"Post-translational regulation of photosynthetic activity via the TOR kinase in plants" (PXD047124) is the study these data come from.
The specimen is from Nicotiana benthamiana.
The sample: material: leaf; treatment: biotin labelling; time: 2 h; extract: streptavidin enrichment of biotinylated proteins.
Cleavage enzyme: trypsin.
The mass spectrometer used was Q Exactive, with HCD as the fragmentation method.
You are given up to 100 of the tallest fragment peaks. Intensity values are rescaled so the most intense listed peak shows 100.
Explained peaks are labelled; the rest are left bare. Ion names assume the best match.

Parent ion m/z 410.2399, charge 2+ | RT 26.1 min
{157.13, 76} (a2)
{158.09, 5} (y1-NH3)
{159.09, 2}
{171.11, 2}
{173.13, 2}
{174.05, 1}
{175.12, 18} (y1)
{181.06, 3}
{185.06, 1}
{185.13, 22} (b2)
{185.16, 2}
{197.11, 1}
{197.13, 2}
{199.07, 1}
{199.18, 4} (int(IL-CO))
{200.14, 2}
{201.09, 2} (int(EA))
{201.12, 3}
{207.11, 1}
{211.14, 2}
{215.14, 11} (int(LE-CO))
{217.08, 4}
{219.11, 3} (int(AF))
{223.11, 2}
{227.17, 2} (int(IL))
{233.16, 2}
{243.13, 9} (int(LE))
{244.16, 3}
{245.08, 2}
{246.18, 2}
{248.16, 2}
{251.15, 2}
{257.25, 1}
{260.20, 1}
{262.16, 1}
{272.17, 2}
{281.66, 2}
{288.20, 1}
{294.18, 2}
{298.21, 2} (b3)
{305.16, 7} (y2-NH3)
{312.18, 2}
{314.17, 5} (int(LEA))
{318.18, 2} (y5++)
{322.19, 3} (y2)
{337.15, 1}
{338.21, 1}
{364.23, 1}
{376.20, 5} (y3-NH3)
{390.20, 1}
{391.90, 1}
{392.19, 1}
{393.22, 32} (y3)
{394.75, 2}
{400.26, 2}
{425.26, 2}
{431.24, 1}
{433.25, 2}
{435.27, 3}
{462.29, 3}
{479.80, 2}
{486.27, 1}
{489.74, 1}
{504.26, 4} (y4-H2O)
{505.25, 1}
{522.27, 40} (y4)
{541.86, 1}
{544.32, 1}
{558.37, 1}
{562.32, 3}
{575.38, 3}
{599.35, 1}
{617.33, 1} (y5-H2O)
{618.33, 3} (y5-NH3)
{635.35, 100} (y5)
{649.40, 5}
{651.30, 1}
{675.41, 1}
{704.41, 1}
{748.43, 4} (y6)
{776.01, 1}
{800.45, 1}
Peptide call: AILEAFR
Probability correct: 99%
Could also be: none in contention
Chemical formula: C38H62N10O10; Bond coverage: 6 of 6; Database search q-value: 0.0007; Neutral mass: 818.465 Da